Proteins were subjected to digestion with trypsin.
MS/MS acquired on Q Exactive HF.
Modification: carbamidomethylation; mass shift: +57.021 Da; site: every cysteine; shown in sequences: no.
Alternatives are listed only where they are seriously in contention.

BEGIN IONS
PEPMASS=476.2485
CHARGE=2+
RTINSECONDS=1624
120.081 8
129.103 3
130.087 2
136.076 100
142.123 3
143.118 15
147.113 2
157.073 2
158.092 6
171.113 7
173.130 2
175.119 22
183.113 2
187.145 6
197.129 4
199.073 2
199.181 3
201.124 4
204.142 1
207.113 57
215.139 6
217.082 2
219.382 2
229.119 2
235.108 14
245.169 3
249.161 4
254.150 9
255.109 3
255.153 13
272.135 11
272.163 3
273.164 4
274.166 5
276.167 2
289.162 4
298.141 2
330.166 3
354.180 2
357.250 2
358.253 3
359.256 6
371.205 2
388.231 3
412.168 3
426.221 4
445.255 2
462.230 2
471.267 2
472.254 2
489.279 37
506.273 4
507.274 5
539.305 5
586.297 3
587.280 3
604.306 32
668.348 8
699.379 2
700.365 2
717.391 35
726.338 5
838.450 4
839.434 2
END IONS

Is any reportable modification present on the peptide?
None.

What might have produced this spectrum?
- AYLDTVNR (0.99)

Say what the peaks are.
136.08 = immonium Y, 158.09 = y1-NH3, 173.13 = int TV-CO, 175.12 = y1, 183.11 = int TV-H2O, 199.07 = int DT-H2O, 201.12 = int TV, 207.11 = a2, 217.08 = int DT, 229.12 = int LD, 235.11 = b2, 272.14 = y2-NH3, 289.16 = y2, 330.17 = int LDT, 371.21 = y3-NH3, 388.23 = y3, 471.27 = y4-H2O, 472.25 = y4-NH3, 489.28 = y4, 586.30 = y5-H2O, 587.28 = y5-NH3, 604.31 = y5, 699.38 = y6-H2O, 700.37 = y6-NH3, 717.39 = y6

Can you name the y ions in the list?
y1, y2, y3, y4, y5 and y6.

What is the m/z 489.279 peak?
mz=489.279; ion=y4; description=the last 4 residues (TVNR), charge 1+

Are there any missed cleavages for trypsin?
None present.

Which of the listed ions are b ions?
b2.